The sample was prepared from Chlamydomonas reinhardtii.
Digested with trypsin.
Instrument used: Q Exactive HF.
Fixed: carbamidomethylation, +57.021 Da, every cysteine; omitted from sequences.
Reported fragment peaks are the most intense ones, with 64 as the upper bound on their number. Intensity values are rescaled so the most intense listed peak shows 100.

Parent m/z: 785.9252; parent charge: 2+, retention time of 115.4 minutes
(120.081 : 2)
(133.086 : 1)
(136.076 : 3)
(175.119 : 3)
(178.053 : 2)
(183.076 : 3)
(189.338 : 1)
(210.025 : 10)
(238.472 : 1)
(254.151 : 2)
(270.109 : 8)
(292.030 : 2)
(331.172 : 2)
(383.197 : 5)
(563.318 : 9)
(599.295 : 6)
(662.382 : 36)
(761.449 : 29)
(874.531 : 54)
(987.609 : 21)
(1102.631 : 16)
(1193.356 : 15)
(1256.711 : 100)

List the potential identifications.
EANPGDLLVVTSSIR
Chance of being right: 0.99

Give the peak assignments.
175.119 -> y1, 183.076 -> b2-H2O, 270.109 -> internal PGD, 563.318 -> y5, 662.382 -> y6, 761.449 -> y7, 874.531 -> y8, 987.609 -> y9, 1102.631 -> y10, 1256.711 -> y12

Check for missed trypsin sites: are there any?
It has none.

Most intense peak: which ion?
The ion y12 gives the peak at m/z 1256.711; it corresponds to the last 12 residues (PGDLLVVTSSIR), charge 1+.

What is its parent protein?
Uncharacterized protein (CHLRE_01g001950v5, A0A2K3E4R7), residues 310 to 324.

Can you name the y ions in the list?
y1, y5, y6, y7, y8, y9, y10 and y12.